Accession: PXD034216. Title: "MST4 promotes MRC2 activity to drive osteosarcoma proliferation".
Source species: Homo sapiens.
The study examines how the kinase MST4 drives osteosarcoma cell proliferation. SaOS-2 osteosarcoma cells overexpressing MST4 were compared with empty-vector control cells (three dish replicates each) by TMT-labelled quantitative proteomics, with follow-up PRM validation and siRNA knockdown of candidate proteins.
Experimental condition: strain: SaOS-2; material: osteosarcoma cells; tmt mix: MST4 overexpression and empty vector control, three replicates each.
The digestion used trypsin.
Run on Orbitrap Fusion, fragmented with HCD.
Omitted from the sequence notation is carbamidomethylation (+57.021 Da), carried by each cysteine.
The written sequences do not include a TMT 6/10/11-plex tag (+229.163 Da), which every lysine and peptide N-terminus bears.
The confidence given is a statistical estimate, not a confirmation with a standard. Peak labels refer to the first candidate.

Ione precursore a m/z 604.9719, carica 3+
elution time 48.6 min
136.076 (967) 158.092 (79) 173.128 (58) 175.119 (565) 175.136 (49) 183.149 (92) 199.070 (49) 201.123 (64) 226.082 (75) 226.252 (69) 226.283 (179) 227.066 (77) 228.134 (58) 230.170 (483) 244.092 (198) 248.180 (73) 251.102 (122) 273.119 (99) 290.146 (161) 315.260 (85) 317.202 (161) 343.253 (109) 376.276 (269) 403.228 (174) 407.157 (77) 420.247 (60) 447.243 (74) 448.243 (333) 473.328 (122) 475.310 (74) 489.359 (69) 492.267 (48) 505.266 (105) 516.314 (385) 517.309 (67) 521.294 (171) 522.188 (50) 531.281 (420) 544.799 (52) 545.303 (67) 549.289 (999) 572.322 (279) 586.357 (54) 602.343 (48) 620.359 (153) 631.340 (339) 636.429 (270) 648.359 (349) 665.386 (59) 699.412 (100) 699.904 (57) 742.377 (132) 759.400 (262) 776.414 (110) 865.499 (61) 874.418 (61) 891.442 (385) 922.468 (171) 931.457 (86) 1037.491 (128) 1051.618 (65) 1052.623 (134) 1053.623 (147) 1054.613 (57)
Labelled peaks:
Imm-Y	136.08
y1-NH3	158.09
internal TV-CO	173.13
y1	175.12
internal TV	201.12
internal VQ	228.13
intact tag	230.17
internal QD	244.09
y2-NH3	273.12
y2	290.15
b1	317.20
y3	403.23
internal QDY	407.16
a2	420.25
b2	448.24
y4	516.31
a3	521.29
b3-H2O	531.28
b3	549.29
a4	620.36
y5	631.34
b4	648.36
y6-NH3	742.38
y6	759.40
b5	776.41
b6-NH3	874.42
b6	891.44
y7	922.47
y8	1037.49
Sequence: SMTVQDYQDLIDR (99%)
Elemental formula: C74[13C]4H126N19[15N]O27S | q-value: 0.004 | From protein: Arginyl-tRNA--protein transferase 1 (ATE1, O95260) | Position in protein: 41-53 | Protein's organism: Homo sapiens | Stretches of unproven order: none